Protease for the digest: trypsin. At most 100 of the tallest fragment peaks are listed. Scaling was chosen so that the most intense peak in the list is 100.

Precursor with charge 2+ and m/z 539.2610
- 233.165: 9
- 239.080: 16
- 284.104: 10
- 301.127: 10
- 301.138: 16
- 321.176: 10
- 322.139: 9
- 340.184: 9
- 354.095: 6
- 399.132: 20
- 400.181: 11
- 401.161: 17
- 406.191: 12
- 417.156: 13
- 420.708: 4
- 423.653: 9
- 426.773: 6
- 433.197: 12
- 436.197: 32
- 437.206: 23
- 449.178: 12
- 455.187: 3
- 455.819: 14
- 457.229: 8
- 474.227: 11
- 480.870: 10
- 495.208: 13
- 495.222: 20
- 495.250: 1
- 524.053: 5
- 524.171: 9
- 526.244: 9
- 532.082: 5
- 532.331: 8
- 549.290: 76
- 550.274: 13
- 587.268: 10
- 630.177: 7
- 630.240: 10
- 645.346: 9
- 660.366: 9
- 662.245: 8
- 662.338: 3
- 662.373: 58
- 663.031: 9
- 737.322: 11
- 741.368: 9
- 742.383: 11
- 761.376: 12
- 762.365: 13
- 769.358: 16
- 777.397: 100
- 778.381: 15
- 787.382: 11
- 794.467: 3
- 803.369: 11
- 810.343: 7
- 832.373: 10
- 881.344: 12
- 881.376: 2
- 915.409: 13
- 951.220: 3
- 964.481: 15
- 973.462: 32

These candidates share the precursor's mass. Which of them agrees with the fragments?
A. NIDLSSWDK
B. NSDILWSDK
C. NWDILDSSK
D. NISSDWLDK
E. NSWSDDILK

Choice C (NWDILDSSK).

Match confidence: 99%
Fragment assignments:
mz,ion
777.397,y7
549.290,y5
662.373,y6
436.197,y4
399.132,b3-NH3
301.127,b2
284.104,b2-NH3
321.176,y3
645.346,y6-NH3
457.229,int(DILD)